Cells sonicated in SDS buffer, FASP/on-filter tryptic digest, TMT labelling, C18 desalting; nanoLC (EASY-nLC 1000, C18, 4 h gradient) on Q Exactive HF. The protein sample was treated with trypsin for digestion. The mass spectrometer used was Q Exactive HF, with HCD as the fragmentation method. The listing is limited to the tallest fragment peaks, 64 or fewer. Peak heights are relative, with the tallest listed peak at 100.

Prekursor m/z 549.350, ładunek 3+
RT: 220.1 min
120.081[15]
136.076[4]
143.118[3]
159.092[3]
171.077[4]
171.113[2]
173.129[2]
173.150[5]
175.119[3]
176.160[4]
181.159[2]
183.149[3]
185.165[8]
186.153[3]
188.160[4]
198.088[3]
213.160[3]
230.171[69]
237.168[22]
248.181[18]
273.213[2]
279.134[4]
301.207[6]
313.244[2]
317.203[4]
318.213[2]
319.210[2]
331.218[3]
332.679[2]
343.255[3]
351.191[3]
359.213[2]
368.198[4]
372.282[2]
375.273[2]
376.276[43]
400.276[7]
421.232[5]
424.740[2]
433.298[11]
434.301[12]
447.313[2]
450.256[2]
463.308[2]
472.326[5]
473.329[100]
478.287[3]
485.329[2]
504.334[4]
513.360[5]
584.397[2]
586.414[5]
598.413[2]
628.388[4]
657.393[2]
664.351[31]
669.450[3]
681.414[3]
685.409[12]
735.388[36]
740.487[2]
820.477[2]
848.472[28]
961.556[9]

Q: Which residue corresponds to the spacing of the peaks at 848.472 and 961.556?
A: The step is 113.084; leucine or isoleucine (L/I) has residue mass 113.084 and matches it.

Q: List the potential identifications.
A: [+229.1629]-TFADALLVIPK[+229.1629] [confident]

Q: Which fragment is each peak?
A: y1 (376.276), y2 (473.329), y2^2 (237.168), y3 (586.414), b1 (331.218), b2 (478.287), b4 (664.351), b5 (735.388), b6 (848.472), b7 (961.556), a6 (820.477), internal LV-CO (185.165), internal LV (213.160), Imm-F (120.081), whole tag (230.171)